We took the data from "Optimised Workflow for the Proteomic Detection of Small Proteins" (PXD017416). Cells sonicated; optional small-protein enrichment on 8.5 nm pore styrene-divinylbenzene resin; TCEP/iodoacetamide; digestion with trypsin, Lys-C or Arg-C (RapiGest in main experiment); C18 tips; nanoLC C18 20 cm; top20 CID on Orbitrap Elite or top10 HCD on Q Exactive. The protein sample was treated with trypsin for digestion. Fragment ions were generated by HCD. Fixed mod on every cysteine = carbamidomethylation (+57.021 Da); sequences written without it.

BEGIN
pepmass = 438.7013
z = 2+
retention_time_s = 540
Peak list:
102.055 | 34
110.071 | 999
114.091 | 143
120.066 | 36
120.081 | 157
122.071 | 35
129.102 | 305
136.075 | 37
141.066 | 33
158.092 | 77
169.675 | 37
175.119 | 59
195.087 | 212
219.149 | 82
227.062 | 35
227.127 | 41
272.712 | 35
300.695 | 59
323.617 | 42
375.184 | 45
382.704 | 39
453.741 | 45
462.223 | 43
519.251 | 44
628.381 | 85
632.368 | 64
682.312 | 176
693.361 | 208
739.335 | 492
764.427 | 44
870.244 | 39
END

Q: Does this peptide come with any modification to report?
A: No, nothing to report.

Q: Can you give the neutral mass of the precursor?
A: From (m/z − 1.00728) × 2 we get 875.388 Da.

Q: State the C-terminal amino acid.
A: R = arginine.

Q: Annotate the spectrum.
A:
y1 +R 175.12
y4 +TEN 519.25
y5 +Y 682.31
y6 +G 739.34
b2 +HG 195.09
y1-NH3 158.09
imm E 102.06
imm H 110.07
imm Y 136.08

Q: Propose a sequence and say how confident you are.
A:
1. HGYTENR (95%)